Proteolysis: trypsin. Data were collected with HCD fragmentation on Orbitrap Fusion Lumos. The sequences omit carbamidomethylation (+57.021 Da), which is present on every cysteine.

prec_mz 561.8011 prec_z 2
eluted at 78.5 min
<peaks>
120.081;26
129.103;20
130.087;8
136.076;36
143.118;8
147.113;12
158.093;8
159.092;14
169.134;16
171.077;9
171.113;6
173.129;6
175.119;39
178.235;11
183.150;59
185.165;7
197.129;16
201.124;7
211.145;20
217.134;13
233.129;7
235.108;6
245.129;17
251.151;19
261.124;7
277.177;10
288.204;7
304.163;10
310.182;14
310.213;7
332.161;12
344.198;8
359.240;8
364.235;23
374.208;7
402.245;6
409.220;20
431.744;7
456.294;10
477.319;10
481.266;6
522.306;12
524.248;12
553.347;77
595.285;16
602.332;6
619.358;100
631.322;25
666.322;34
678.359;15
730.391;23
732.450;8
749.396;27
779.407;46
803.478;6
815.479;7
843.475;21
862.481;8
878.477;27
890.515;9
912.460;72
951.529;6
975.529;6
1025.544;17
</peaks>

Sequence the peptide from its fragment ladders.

A neutral mass of 1121.588 Da follows from the precursor at m/z 561.8011 with charge 2+.

The y ladder begins at 19.018 (water plus a proton) and is read from the C-terminus:
y1 175.119: +156.101 = R
y2 288.204: +113.085 = L/I
y3 402.245: +114.041 = N
y5 678.359: +276.114 = maybe E + F; order not shown
y6 749.396: +71.037 = A
y7 912.460: +163.064 = Y
y8 1025.544: +113.084 = L/I
Remaining mass between the last y ion and MH+: 97.05 = P

b ions: N-terminus first, starting mass one proton (1.007):
b2 211.145: +210.138 = maybe L/I + P; order not shown
b3 374.208: +163.063 = Y

That gives PLYA(276.114 Da)NLR; these steps do not settle the rest. L is written for L/I.

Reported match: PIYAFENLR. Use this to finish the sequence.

FE weighs 276.111, for the gap of 276.114.
Calculated mass 1121.587 Da; observed 1121.588 Da.

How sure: near certain, 99%
Annotated peaks: 120.081 (imm. F); 136.076 (imm. Y); 158.093 (y1-NH3); 175.119 (y1); 183.150 (a2); 211.145 (b2); 288.204 (y2); 374.208 (b3); 402.245 (y3); 678.359 (y5); 749.396 (y6); 912.460 (y7); 1025.544 (y8)